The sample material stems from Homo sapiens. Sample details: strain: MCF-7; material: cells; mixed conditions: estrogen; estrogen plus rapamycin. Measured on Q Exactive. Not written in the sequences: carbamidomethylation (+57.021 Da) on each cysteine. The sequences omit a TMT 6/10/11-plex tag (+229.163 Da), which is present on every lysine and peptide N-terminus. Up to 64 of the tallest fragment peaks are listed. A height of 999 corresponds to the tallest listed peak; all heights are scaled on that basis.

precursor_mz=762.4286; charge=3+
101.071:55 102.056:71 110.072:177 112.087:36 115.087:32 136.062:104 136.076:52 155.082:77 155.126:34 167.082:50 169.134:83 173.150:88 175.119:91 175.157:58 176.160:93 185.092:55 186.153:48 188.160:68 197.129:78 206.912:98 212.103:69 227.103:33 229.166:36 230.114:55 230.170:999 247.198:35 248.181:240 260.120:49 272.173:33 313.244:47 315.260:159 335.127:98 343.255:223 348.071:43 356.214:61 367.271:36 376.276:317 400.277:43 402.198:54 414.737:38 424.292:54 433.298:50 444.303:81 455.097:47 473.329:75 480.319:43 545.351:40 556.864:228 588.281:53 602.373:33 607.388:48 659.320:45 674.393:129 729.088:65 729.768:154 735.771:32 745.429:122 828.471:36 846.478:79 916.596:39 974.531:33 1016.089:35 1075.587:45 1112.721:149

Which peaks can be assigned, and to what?
230.17 -> whole tag | 376.28 -> y(1) | 556.86 -> y(6)-H3PO4²⁺ | 343.26 -> b(1) | 315.26 -> a(1) | 729.77 -> precursor-H3PO4³⁺ | 1112.72 -> y(6)-H3PO4 | 674.39 -> b(4) | 745.43 -> b(5) | 444.30 -> b(2) | 846.48 -> b(6) | 102.06 -> imm. E | 101.07 -> imm. Q | 402.20 -> int(ATQT) | 424.29 -> y(3)²⁺ | 607.39 -> y(7)-H3PO4²⁺ | 1075.59 -> b(8) | 545.35 -> b(3) | 916.60 -> y(4)-H3PO4 | 828.47 -> b(6)-H2O | 367.27 -> y(2)²⁺ | 974.53 -> b(7)

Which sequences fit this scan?
LTTEATQTPVS[+79.9663]NKK
Confidence: 99%
Alternative assignments: none

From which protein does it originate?
Nucleolar and spindle-associated protein 1 (NUSAP1, Q9BXS6), residues 342 to 355.

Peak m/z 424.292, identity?
You are looking at y(3)²⁺ at m/z 424.292, which corresponds to the last 3 residues (NKK), charge 2+.

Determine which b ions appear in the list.
b1, b2, b3, b4, b5, b6, b7 and b8.

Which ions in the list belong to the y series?
y1, y2 and y3.